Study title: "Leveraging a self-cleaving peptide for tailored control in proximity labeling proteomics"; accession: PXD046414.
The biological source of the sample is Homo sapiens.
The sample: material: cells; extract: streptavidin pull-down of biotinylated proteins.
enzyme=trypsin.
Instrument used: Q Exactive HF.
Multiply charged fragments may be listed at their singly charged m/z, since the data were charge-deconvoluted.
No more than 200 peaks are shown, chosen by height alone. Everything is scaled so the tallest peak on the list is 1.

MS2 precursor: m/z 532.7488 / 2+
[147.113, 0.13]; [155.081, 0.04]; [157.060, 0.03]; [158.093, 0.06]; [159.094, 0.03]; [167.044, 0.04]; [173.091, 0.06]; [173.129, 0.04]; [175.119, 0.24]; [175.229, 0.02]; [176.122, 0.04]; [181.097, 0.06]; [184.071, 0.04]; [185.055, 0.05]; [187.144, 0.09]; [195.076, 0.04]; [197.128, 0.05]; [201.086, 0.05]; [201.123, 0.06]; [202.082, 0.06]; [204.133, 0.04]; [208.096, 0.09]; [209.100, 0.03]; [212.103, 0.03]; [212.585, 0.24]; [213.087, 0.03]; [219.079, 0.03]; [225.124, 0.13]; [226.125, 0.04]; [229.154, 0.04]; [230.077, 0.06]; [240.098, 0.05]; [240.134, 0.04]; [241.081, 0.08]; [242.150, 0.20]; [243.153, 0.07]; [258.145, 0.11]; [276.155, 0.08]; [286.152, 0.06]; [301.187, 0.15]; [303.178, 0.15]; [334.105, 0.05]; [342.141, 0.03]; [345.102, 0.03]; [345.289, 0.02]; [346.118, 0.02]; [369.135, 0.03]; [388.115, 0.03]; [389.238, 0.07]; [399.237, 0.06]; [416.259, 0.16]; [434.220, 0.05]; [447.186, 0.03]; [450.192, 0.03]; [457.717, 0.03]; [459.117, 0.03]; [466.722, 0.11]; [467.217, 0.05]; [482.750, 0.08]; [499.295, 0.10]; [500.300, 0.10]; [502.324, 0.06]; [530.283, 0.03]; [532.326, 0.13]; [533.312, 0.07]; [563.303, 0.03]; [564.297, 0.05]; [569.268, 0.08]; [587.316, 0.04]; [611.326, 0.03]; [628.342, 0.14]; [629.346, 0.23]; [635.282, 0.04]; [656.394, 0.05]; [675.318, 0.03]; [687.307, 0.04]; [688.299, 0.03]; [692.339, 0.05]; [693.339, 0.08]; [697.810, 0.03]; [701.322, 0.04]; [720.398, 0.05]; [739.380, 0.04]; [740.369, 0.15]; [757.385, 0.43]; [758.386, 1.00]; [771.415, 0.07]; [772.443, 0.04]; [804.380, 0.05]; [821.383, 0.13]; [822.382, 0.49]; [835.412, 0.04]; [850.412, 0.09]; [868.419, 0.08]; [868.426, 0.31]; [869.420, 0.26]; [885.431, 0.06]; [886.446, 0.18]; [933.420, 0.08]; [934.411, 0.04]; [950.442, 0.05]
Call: NDDAM(ox)LIEK
Confidence: 85%
Other possibilities: something unlisted 15%
Modifications: oxidation on M5; Error: -2.4 ppm; Matched intensity: 13%; Backbone bonds with an ion: 7 of 8; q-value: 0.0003; Protein match: Methylcrotonoyl-CoA carboxylase subunit alpha, mitochondrial (MCCC1, Q96RQ3); Residues: 240-248; Protein's organism: Homo sapiens; Measured neutral mass: 1063.483 Da; Residues whose order the peaks leave open: A4-M5
Matched peaks: 147.113 (y1 +K), 276.155 (y2 +E), 389.238 (y3 +I), 502.324 (y4 +L), 720.398 (y6 +AM(ox)), 835.412 (y7 +D), 950.442 (y8 +D), 230.077 (b2 +ND), 345.102 (b3 +D), 258.145 (y2-H2O), 656.394 (y6-CH4SO), 886.446 (y8-CH4SO), 933.420 (y8-NH3), 466.722 (y8-H2O(2+)), 467.217 (y8-NH3(2+)), 202.082 (a2)